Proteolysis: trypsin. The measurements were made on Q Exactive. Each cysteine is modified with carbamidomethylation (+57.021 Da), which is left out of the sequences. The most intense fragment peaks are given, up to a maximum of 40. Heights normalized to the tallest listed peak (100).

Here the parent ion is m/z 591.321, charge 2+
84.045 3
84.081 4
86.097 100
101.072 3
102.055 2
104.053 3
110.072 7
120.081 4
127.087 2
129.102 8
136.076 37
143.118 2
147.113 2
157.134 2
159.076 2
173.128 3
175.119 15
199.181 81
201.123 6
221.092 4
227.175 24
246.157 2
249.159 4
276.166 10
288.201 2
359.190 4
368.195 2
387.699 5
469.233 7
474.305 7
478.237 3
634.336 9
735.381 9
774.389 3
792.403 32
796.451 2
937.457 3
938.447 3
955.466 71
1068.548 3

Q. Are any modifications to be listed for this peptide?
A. No reportable modification.

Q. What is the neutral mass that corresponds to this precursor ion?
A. Multiplying (m/z − 1.00728) by 2 gives a neutral mass of 1180.627 Da.

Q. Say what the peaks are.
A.
* 175.119 = y1
* 288.201 = y2
* 474.305 = y4
* 634.336 = y5
* 735.381 = y6
* 368.195 = y6²⁺
* 792.403 = y7
* 955.466 = y8
* 478.237 = y8²⁺
* 1068.548 = y9
* 227.175 = b2
* 359.190 = y6-H2O²⁺
* 774.389 = y7-H2O
* 387.699 = y7-H2O²⁺
* 937.457 = y8-H2O
* 938.447 = y8-NH3
* 469.233 = y8-H2O²⁺
* 199.181 = a2
* 159.076 = int GT
* 221.092 = int YG
* 86.097 = immonium L/I
* 136.076 = immonium Y

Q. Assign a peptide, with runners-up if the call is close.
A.
#1 LIYGTCSVLR (confidence 0.99)

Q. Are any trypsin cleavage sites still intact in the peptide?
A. No.

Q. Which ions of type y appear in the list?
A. y1, y2, y4, y5, y6, y7, y8 and y9.

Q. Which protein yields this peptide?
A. Methyltransferase, RsmB/NOP family (MXAN_2578, Q1D976), residues 402 to 411.

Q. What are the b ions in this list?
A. b2.